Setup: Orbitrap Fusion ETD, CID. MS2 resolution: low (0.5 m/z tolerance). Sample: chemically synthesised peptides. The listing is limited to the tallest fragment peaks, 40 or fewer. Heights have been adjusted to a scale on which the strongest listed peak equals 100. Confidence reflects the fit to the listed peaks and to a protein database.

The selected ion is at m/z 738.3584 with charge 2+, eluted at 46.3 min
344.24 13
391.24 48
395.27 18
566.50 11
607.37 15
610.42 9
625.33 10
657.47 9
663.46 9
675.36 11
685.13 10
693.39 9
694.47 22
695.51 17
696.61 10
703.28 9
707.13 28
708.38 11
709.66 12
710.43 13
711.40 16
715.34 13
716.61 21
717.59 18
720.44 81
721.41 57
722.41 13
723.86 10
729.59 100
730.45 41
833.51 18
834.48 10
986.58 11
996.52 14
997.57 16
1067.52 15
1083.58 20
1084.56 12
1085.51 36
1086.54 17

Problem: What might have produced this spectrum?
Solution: {"SGTFSYLDDVPFK": 0.99}

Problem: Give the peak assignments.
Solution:
| m/z | ion |
|---|---|
| 391.24 | y3 |
| 720.44 | y6 |
| 833.51 | y7 |
| 996.52 | y8 |
| 1083.58 | y9 |
| 986.58 | b9 |
| 1085.51 | b10 |
| 625.33 | b6-H2O |
| 1067.52 | b10-H2O |
| 729.59 | precursor-H2O^2+ |
| 834.48 | y7 M+1 |
| 1084.56 | y9 M+1 |
| 1086.54 | b10 M+1 |

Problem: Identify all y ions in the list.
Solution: y3, y6, y7, y8 and y9.

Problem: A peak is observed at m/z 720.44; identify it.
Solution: m/z 720.44 is labelled y6, which refers to the last 6 residues (DDVPFK), charge 1+.